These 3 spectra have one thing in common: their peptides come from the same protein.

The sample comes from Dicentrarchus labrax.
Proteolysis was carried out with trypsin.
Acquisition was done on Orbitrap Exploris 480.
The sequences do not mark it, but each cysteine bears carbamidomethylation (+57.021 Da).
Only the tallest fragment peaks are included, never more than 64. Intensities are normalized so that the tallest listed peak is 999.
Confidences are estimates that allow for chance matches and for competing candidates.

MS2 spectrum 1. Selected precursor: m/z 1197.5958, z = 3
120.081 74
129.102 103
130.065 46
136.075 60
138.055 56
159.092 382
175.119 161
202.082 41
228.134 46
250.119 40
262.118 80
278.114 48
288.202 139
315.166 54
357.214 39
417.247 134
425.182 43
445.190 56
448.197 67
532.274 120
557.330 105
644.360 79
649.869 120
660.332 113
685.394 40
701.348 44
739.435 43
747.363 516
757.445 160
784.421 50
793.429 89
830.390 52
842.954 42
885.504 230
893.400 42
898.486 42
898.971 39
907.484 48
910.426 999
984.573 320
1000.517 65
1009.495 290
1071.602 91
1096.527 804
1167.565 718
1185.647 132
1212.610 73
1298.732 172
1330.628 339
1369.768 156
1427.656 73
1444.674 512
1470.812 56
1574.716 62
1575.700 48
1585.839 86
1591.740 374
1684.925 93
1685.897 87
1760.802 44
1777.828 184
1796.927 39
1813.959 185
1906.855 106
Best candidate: KLDSLSLQVSNLATDVEWFNYASVYSQDELR, near certain, 99%
Peak annotations:
imm(F)	120.081
imm(Y)	136.075
imm(W)	159.092
y1+	175.119
internal SN	202.082
internal QV	228.134
internal NY-CO	250.119
internal FN	262.118
internal NY	278.114
y2+	288.202
internal QVS	315.166
b3+	357.214
y3+	417.247
internal FNY	425.182
internal TDVE	445.190
internal WFN	448.197
y4+	532.274
b5+	557.330
b6+	644.360
b12++	649.869
y5+	660.332
b13++	685.394
b7-H2O+	739.435
y6+	747.363
b7+	757.445
b15-H2O++	784.421
b15++	793.429
b16++	842.954
b8+	885.504
y7-NH3+	893.400
b17-H2O++	898.486
b17-NH3++	898.971
b17++	907.484
y7+	910.426
b9+	984.573
b18++	1000.517
y8+	1009.495
b10+	1071.602
y9+	1096.527
y10+	1167.565
b11+	1185.647
b21++	1212.610
b12+	1298.732
y11+	1330.628
b13+	1369.768
y12-NH3+	1427.656
y12+	1444.674
b14+	1470.812
y13-NH3+	1574.716
b15+	1585.839
y13+	1591.740
b16+	1684.925
y14-NH3+	1760.802
y14+	1777.828
b17-NH3+	1796.927
b17+	1813.959
y15+	1906.855

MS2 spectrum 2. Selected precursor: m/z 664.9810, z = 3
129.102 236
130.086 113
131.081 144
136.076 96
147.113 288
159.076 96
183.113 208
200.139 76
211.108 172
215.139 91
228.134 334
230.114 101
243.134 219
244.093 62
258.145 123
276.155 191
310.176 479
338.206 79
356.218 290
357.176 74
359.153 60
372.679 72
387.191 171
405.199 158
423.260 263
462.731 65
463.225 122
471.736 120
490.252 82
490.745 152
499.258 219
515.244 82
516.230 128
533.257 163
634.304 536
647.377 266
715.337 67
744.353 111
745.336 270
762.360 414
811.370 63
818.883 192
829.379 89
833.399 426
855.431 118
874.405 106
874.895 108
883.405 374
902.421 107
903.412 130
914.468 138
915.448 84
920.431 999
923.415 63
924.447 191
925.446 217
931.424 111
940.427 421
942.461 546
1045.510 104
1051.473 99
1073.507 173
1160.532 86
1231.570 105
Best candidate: LNELRDNSMSAQTQEEK, near certain, 99%
Peak annotations:
y1-H2O+	129.102
y1-NH3+	130.086
internal SA-CO	131.081
y1+	147.113
internal SA	159.076
a2+	200.139
b2-NH3+	211.108
internal EL-CO	215.139
b2+	228.134
internal QT	230.114
internal EL	243.134
internal NE	244.093
y2-H2O+	258.145
y2+	276.155
b3+	357.176
internal TQE	359.153
y6-H2O++	372.679
y3-H2O+	387.191
y3+	405.199
b8-H2O++	462.731
b8-NH3++	463.225
b8++	471.736
y4-H2O+	515.244
y4-NH3+	516.230
y4+	533.257
y5+	634.304
y6-H2O+	744.353
y6-NH3+	745.336
y6+	762.360
y14++	818.883
y7+	833.399
b7+	855.431
y15-H2O++	874.405
y15-NH3++	874.895
y15++	883.405
y8-H2O+	902.421
y8-NH3+	903.412
a8+	914.468
y8+	920.431
b8-H2O+	924.447
b8-H2O+ iso1	925.446
y16-H2O++	931.424
y16++	940.427
b8+	942.461
a9+	1045.510
y9+	1051.473
b9+	1073.507
b10+	1160.532
b11+	1231.570

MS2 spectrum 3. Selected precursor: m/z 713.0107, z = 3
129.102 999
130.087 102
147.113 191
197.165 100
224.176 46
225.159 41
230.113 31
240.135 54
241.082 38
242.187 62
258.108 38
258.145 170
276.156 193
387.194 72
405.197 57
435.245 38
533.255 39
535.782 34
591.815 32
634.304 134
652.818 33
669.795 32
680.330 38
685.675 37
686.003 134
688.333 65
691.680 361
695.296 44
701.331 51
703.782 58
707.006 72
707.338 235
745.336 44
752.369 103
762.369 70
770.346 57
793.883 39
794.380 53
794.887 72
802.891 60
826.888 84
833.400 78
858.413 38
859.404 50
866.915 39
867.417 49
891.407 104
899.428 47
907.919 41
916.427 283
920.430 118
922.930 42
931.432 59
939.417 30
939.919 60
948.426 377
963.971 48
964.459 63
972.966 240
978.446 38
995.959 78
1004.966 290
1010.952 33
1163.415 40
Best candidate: KLNELRDNSM[+15.9949]SAQTQEEK, near certain, 99%
Peak annotations:
y1-H2O+	129.102
y1-NH3+	130.087
y1+	147.113
b2-H2O+	224.176
b2-NH3+	225.159
internal QT	230.113
b2+	242.187
internal QE	258.108
y2-H2O+	258.145
y2+	276.156
y3-H2O+	387.194
y3+	405.197
b7++	435.245
y4+	533.255
b9++	535.782
y5+	634.304
b11++	652.818
b12++	688.333
precursor-CH4SO+++	691.680
precursor-H2O+++	707.006
precursor-NH3+++	707.338
y6-NH3+	745.336
b13++	752.369
y6+	762.369
y13++	770.346
b14-H2O++	793.883
b14-NH3++	794.380
y14-CH4SO++	794.887
b14++	802.891
y14++	826.888
y7+	833.400
b15-NH3++	858.413
y15-CH4SO++	859.404
b15++	866.915
b15++ iso1	867.417
y15++	891.407
y16-CH4SO++	916.427
y8+	920.430
b16-NH3++	922.930
b16++	931.432
y16-H2O++	939.417
y16-NH3++	939.919
y16++	948.426
y17-CH4SO++	972.966
b17++	995.959
y17++	1004.966

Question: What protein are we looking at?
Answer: EGF-like domain-containing protein (LOC127374539, A0A8C4H5Z3).

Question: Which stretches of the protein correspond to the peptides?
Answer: KLDSLSLQVSNLATDVEWFNYASVYSQDELR (124-154), KLNELRDNSMSAQTQEEK (161-178), LNELRDNSMSAQTQEEK (162-178).

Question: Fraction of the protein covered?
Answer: The peptides include 49 of the 540 residues of the protein (9%).